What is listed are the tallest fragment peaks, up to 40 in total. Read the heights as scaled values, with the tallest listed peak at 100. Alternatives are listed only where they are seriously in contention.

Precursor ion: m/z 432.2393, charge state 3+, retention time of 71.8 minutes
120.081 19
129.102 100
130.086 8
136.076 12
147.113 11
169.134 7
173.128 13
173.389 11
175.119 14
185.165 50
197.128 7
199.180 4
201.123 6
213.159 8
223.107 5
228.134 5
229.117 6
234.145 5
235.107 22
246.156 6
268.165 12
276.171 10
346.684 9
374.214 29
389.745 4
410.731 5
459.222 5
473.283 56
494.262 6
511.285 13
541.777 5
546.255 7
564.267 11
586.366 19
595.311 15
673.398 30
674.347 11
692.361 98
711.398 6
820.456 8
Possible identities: none found
Observed mass: 1293.696 Da

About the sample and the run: Label-free metaproteomics of stool microbes from healthy volunteers and ulcerative colitis patients, run in parallel with 16S rRNA sequencing, to find proteins differing between the groups. A subset of samples was also enriched with a biotinylated fluorophosphonate probe to profile active serine hydrolases. Sample details: organism: human gut microbiota; material: fecal microbes (stool). Digestion of the proteins employed trypsin. MS instrument: Orbitrap Fusion | fragmentation: HCD.